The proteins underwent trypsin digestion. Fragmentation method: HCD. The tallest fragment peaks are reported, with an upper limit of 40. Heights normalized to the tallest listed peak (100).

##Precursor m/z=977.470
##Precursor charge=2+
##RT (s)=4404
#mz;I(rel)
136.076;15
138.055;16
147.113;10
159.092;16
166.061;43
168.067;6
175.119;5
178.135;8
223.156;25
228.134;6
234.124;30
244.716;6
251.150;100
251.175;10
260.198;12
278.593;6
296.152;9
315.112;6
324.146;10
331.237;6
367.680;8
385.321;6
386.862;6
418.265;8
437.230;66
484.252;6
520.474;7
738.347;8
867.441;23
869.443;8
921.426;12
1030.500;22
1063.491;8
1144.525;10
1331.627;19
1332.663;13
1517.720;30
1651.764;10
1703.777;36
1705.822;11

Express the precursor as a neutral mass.
1952.925 Da, obtained as 2 × (m/z − 1.00728).

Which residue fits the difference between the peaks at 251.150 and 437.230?
The gap equals 186.080 and corresponds to tryptophan (W), which has a residue mass of 186.079.

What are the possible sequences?
1. IHWWDSVYGFNMSAIK [very high]

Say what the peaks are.
y1 (147.113), y2 (260.198), y3 (331.237), y4 (418.265), y8 (867.441), y9 (1030.500), y12 (1331.627), y13 (1517.720), y14 (1703.777), b2 (251.150), b3 (437.230), b5 (738.347), b9 (1144.525), a2 (223.156), int. HW-CO (296.152), int. HW (324.146), imm(Y) (136.076), imm(W) (159.092)

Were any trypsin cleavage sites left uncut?
Count: 0.

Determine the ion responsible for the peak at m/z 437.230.
m/z 437.230 is identified as b3, representing the first 3 residues (IHW), charge 1+.

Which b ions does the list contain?
b2, b3, b5 and b9.